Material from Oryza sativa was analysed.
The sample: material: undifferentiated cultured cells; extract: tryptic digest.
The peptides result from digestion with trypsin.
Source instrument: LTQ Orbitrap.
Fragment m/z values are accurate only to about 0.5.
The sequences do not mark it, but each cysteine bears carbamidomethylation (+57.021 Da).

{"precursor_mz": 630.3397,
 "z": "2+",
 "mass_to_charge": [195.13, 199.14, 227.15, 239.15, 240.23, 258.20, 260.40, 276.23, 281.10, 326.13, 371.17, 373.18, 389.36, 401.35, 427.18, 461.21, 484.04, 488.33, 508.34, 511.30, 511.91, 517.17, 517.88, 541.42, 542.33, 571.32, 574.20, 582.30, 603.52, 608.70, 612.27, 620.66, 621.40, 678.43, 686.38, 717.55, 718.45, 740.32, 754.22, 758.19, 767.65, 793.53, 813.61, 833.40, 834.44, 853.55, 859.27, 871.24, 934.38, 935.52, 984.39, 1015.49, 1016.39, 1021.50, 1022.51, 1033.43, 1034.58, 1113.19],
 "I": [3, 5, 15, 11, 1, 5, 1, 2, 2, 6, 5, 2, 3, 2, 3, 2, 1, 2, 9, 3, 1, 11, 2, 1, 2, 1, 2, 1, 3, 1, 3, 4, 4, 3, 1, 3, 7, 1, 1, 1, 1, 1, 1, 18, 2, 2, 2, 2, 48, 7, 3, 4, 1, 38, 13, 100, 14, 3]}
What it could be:
1. LIVTDDDVIEK, firm, 99%
Backbone bonds with an ion: 6 of 10
From protein: E1 ubiquitin-activating enzyme (LOC_Os11g01510, Q2RBM4)
Protein's organism: Oryza sativa
Measured neutral mass: 1258.665 Da
Annotated peaks: y9 = 1033.43, y8 = 934.38, y7 = 833.40, b2 = 227.15, y9 isotope = 1034.58, y9++ = 517.17, y9-H2O++ = 508.34, y6 = 718.45, y8 isotope = 935.52, b3 = 326.13, a2 = 199.14, y2-H2O = 258.20, y3-H2O = 371.17, precursor-H2O++ = 621.40, y9-H2O = 1015.49, b9 = 984.39, y3 = 389.36, b4 = 427.18, b8 = 871.24, b5 = 542.33, y2 = 276.23, y7 isotope = 834.44